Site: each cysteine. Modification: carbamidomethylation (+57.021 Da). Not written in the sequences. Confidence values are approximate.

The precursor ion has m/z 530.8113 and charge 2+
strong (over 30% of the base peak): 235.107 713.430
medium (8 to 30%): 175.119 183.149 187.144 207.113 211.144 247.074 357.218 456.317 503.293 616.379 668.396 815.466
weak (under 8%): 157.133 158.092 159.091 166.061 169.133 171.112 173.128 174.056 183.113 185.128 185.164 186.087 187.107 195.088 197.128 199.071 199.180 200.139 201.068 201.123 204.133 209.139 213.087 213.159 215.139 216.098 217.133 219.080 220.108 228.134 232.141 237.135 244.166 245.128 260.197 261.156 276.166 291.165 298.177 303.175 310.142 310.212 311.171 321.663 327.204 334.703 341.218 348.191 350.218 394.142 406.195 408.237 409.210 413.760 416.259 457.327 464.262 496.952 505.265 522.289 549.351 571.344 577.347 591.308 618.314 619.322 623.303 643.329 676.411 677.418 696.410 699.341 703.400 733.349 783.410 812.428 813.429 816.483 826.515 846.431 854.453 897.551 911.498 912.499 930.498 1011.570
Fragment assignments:
* 157.133 = int(AI-CO)
* 158.092 = y1-NH3
* 173.128 = int(IS-CO)
* 175.119 = y1
* 183.113 = int(IS-H2O)
* 183.149 = int(IP-CO)
* 185.128 = int(AI)
* 201.123 = int(IS)
* 207.113 = a2
* 211.144 = int(IP)
* 232.141 = y2
* 235.107 = b2
* 298.177 = int(PIS)
* 303.175 = y3
* 348.191 = b3
* 357.218 = y7++
* 413.760 = y8++
* 416.259 = y4
* 503.293 = y5
* 616.379 = y6
* 696.410 = y7-NH3
* 713.430 = y7
* 826.515 = y8
* 897.551 = y9
Likeliest peptide: YAIPISLAGR
Assignment confidence: near certain, 99%
Modified residues: none; Monoisotopic mass: 1059.6077 Da; Backbone bonds with an ion: 9 of 9; Neutral mass: 1059.608 Da; Residues whose order the peaks leave open: none

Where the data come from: Source organism: Nicotiana benthamiana. The study asks how TOR kinase regulates the chloroplast ppGpp synthase RSH3. Proteomic runs in Nicotiana benthamiana leaves test proximity labelling of proteins by TurboID-LST8 against a TurboID-YFP control (with or without co-expressed RSH3-GFP, 30 min or 2 h biotin). They also map phosphosites on immunoprecipitated RSH3 N-terminal region-GFP after TOR inhibition with AZD-8055 or a mock control. Sample details: material: leaf; treatment: biotin labelling; time: 2 h; extract: streptavidin enrichment of biotinylated proteins. Enzyme used for proteolysis: trypsin. Note that the data were acquired on Q Exactive with HCD fragmentation.